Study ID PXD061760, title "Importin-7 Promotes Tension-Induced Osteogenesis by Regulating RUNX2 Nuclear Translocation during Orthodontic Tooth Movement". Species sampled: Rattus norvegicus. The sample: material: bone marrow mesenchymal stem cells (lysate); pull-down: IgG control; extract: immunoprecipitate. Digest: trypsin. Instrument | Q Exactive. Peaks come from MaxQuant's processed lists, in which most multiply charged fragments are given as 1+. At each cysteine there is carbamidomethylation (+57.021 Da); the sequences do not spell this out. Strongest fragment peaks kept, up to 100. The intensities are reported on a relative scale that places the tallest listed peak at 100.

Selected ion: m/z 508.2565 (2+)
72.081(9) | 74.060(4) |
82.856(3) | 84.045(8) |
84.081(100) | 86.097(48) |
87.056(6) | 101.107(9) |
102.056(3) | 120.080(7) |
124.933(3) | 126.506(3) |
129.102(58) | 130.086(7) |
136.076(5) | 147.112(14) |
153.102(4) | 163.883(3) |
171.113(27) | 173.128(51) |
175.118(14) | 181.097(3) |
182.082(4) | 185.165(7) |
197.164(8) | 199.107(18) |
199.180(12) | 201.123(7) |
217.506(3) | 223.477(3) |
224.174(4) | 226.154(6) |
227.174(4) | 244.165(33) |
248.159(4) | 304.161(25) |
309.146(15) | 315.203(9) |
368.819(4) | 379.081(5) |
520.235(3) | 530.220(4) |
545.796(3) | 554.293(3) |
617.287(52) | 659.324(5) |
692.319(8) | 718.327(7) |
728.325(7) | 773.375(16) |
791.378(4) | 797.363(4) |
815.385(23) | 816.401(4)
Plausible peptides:
1. SLPTPTDER (confidence 99%)
PTMs: none | Molecular formula: C42H70N12O17 | Calculated mass: 1014.4982 Da | Error: +0.3 ppm | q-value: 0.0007 | Order taken from the database: S1-L2, T6-D7
Peak labels: y5 617.287, a2 173.128, imm(L/I) 86.097, y2 304.161, y7 815.385, y5 2+ 309.146, y1 175.118, imm(E-H2O) 84.045, y6 718.327, b2 201.123, imm(T) 74.060, imm(E) 102.056, y4 520.235